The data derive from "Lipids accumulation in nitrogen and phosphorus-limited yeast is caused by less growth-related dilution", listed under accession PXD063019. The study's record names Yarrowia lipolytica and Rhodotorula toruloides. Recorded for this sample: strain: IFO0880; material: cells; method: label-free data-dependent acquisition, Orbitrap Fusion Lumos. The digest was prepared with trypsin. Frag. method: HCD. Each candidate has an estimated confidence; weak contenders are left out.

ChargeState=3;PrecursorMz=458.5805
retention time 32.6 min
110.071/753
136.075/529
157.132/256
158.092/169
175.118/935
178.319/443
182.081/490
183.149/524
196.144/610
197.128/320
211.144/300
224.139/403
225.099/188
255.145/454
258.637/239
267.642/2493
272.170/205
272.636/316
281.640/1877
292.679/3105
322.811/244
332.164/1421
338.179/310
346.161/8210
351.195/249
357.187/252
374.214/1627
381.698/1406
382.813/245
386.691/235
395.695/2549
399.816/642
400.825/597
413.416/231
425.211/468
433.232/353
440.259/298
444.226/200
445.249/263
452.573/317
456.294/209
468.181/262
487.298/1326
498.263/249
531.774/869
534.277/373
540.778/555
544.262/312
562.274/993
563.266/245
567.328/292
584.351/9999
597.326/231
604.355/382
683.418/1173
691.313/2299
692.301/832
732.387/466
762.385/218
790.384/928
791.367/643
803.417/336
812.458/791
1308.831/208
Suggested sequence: QLNS[-18.0106]HEVPLAQR 0.80
Peak labels:
110.071 imm. H
158.092 y1-NH3+
175.118 y1+
183.149 internal-PL-CO
197.128 internal-VP
211.144 internal-PL
224.139 b2-H2O+
272.636 b5-H2O++
281.640 b5++
292.679 y5++
338.179 b3-H2O+
346.161 b6++
357.187 y3-NH3+
374.214 y3+
386.691 b7-H2O++
395.695 b7++
425.211 b4+
444.226 b8++
452.573 p-H2O+++
487.298 y4+
534.277 a5+
544.262 b5-H2O+
562.274 b5+
567.328 y5-NH3+
584.351 y5+
683.418 y6+
691.313 b6+
762.385 a7+
790.384 b7+
812.458 y7+